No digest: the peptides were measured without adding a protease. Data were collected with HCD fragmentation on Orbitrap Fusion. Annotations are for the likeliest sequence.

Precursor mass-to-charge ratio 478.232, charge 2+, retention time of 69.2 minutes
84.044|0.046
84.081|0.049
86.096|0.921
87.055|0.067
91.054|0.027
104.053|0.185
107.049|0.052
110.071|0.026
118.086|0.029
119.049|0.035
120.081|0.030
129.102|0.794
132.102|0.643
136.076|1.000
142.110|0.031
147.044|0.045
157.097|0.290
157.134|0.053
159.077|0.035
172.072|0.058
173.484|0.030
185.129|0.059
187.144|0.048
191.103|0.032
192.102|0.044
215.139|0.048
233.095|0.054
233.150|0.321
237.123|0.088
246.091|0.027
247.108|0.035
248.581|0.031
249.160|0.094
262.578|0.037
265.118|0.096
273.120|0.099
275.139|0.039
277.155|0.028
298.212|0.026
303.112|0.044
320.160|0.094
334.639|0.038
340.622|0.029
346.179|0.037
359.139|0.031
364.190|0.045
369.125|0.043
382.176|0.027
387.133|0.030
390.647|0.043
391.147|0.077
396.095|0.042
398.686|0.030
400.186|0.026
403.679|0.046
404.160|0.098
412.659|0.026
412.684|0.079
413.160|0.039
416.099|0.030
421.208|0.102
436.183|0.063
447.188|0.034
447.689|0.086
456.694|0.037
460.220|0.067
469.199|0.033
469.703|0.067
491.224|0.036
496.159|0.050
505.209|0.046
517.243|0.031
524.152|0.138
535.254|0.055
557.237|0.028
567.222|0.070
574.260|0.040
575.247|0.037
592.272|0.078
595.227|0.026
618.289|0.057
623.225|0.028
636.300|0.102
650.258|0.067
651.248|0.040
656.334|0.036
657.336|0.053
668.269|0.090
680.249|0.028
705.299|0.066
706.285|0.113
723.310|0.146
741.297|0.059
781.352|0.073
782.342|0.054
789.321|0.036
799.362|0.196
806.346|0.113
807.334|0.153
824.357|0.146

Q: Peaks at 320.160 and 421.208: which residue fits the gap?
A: Spacing 101.048 -> threonine (T), residue mass 101.048.

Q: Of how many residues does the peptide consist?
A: 9 amino acid residues.

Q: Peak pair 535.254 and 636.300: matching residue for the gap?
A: For a gap of 101.046, the match is threonine (T), with residue mass 101.048.

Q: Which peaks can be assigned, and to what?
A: 136.076 (Imm-Y), 86.096 (Imm-L/I), 129.102 (a2), 132.102 (y1), 233.150 (y2), 157.097 (b2), 799.362 (y7), 104.053 (Imm-M), 807.334 (b8-NH3), 723.310 (b7), 824.357 (b8), 706.285 (b7-NH3), 806.346 (b8-H2O), 636.300 (y6), 421.208 (b4), 273.120 (int(TGN)), 404.160 (int(TGNM)), 265.118 (int(YT)), 320.160 (b3), 237.123 (int(YT-CO)), 592.272 (b6), 781.352 (y7-H2O), 87.055 (Imm-N), 460.220 (b5-H2O), 705.299 (b7-H2O), 436.183 (int(YTGN)), 172.072 (int(GN)), 618.289 (y6-H2O), 535.254 (y5), 782.342 (y7-NH3), 233.095 (int(MT)), 215.139 (y2-H2O), 364.190 (y3), 303.112 (int(GNM)), 574.260 (b6-H2O), 575.247 (b6-NH3), 346.179 (y3-H2O), 159.077 (int(TG)), 247.108 (int(YT-H2O)), 517.243 (y5-H2O), 246.091 (int(NM))

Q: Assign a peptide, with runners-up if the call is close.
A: GVYTGNMTL
Confidence in the match: 0.99